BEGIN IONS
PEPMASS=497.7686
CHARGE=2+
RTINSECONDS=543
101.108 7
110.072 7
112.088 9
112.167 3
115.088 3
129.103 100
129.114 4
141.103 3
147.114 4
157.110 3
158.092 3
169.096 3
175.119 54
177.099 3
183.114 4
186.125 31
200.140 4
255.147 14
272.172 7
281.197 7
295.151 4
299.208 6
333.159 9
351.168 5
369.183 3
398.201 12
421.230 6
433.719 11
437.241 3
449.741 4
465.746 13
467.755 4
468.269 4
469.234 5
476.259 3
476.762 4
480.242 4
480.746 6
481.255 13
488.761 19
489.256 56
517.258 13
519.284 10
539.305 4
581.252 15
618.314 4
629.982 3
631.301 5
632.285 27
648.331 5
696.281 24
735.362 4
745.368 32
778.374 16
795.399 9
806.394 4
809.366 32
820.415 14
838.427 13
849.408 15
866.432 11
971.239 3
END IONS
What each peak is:
175.119,y1 +R
519.284,y4 +MGR
648.331,y5 +E
795.399,y6 +F
398.201,y6++
866.432,y7 +A
433.719,y7++
200.140,b2 +KA
476.259,b4 +FE
820.415,b7 +MGR
157.110,y1-H2O
158.092,y1-NH3
631.301,y5-NH3
778.374,y6-NH3
849.408,y7-NH3
183.114,b2-NH3
101.108,a1
488.761,precursor-H2O++
489.256,precursor-NH3++
112.088,Imm-R-NH3
129.114,Imm-R
Plausible peptides:
1) KAFEMGRR (98%)
Mods: none
Monoisotopic mass: 993.5178 Da
Share of listed intensity explained: 38%
Bond coverage: 5 of 7
Protein match: Indolepyruvate ferredoxin oxidoreductase beta subunit (SAMN02745219_00226, A0A1M6API0)
Precursor neutral mass: 993.523 Da
Order not fixed by the main ion series: M5-R7

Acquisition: The sample originates from Desulfofundulus sp. TPOSR. The sample was digested using trypsin. The peptide ions were fragmented by HCD; the mass spectrometer was Orbitrap Exploris 480.